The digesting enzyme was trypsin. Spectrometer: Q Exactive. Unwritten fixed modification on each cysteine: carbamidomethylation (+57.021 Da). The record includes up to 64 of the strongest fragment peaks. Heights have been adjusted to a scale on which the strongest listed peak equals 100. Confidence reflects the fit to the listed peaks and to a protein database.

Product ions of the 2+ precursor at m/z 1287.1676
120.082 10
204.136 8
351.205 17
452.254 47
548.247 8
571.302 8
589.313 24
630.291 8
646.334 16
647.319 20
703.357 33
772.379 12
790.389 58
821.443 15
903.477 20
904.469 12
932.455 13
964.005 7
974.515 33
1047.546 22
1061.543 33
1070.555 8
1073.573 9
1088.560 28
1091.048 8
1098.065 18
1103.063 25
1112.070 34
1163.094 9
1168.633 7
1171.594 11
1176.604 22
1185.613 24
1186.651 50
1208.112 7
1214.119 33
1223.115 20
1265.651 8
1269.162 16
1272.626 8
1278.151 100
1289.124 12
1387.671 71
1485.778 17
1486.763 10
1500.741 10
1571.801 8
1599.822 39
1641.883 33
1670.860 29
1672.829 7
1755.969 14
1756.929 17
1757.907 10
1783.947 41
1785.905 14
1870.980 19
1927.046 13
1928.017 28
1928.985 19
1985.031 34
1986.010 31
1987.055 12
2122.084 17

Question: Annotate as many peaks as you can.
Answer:
120.08 immonium F
204.14 y(2)
351.21 y(3)
452.25 y(4)
548.25 b(5)
571.30 y(5)-H2O
589.31 y(5)
630.29 b(6)-NH3
646.33 y(6)
647.32 b(6)
703.36 y(7)
772.38 y(8)-H2O
790.39 y(8)
821.44 y(16)^2+
903.48 y(9)
932.46 b(9)
964.01 y(19)^2+
974.52 y(10)
1061.54 b(21)^2+
1073.57 y(11)
1088.56 b(10)
1103.06 b(22)-H2O^2+
1112.07 b(22)^2+
1176.60 b(23)-H2O^2+
1185.61 b(11)
1214.12 b(24)^2+
1278.15 precursor-H2O^2+
1387.67 b(13)
1485.78 y(15)
1500.74 b(14)
1599.82 b(15)
1641.88 y(16)
1670.86 b(16)
1756.93 y(17)
1783.95 b(17)
1870.98 b(18)
1928.02 b(19)
1985.03 b(20)
2122.08 b(21)

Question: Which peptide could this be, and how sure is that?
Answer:
#1 ASFQNVGLDRPSDLVALSGGHTFGK	0.99

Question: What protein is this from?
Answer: Peroxidase 32 (PER32, Q9LHB9), residues 179 to 203 (other genes whose proteins hold it: 2).

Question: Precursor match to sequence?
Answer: Theory gives m/z 1287.1590; the error is then +6.7 ppm.